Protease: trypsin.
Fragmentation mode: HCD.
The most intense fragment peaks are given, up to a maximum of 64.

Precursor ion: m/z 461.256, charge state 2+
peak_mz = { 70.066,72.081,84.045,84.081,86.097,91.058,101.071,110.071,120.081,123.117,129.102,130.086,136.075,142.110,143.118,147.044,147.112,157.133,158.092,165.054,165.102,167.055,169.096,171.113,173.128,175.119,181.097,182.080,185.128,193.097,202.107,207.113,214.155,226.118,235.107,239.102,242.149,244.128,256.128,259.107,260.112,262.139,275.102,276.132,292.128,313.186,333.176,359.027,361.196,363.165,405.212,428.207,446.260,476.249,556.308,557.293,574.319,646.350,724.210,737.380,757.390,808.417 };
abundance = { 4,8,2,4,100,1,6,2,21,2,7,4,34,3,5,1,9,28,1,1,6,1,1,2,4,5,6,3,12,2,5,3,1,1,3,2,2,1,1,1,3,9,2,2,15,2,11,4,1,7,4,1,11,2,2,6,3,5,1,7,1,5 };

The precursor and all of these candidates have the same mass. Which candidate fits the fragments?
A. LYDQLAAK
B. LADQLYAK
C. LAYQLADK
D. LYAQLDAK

C, that is, LAYQLADK. Ion types: b and y; matched: 2 for A, 5 for B, 9 for C and 6 for D.

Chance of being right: 99%
Assignments:
| m/z | ion |
|---|---|
| 84.045 | imm(Q-NH3) |
| 84.081 | imm(K-NH3) |
| 86.097 | imm(L/I) |
| 101.071 | imm(Q) |
| 129.102 | y1-H2O |
| 130.086 | y1-NH3 |
| 136.075 | imm(Y) |
| 147.112 | y1 |
| 157.133 | a2 |
| 185.128 | b2 |
| 207.113 | int AY-CO |
| 214.155 | int QL-CO |
| 235.107 | int AY |
| 242.149 | int QL |
| 244.128 | y2-H2O |
| 262.139 | y2 |
| 292.128 | int YQ |
| 313.186 | int QLA |
| 333.176 | y3 |
| 363.165 | int AYQ |
| 405.212 | int YQL |
| 446.260 | y4 |
| 476.249 | b4 |
| 556.308 | y5-H2O |
| 557.293 | y5-NH3 |
| 574.319 | y5 |
| 737.380 | y6 |
| 757.390 | b7-H2O |
| 808.417 | y7 |